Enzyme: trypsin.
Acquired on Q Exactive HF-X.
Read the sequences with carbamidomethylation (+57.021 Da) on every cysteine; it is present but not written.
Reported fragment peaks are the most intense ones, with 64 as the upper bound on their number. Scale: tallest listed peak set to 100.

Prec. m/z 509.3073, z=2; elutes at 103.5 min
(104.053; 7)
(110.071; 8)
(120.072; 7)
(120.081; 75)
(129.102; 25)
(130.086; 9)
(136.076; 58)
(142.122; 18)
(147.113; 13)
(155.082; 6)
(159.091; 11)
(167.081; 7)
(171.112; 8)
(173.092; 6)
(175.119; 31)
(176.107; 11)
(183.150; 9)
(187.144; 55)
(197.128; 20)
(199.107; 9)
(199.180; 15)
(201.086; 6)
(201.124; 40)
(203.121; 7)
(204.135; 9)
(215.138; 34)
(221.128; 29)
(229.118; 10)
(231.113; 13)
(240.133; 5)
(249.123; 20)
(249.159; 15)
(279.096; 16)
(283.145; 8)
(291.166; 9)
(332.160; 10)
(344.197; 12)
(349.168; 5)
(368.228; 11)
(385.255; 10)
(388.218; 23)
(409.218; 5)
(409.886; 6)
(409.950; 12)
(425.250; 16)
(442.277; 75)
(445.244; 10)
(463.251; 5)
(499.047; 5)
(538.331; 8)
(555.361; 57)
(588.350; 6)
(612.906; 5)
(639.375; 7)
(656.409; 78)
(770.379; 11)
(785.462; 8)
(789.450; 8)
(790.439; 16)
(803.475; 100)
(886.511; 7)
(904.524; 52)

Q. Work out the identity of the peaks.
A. 175.119 [y1], 385.255 [y3], 442.277 [y4], 555.361 [y5], 656.409 [y6], 803.475 [y7], 904.524 [y8], 215.138 [b2], 463.251 [b4], 368.228 [y3-NH3], 425.250 [y4-NH3], 538.331 [y5-NH3], 639.375 [y6-NH3], 785.462 [y7-H2O], 886.511 [y8-H2O], 197.128 [b2-H2O], 344.197 [b3-H2O], 445.244 [b4-H2O], 187.144 [a2], 155.082 [internal GP], 171.112 [internal IG], 221.128 [internal TF-CO], 231.113 [internal TF-H2O], 249.123 [internal TF], 120.081 [immonium F]

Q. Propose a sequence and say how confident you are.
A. ITFTIGPIR
Confidence: firm, 99%

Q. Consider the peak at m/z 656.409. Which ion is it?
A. What appears at m/z 656.409 is y6, namely the last 6 residues (TIGPIR), charge 1+.

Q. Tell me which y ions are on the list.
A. y1, y3, y4, y5, y6, y7 and y8.

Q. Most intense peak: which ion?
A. The signal at m/z 803.475 is annotated y7: the last 7 residues (FTIGPIR), charge 1+.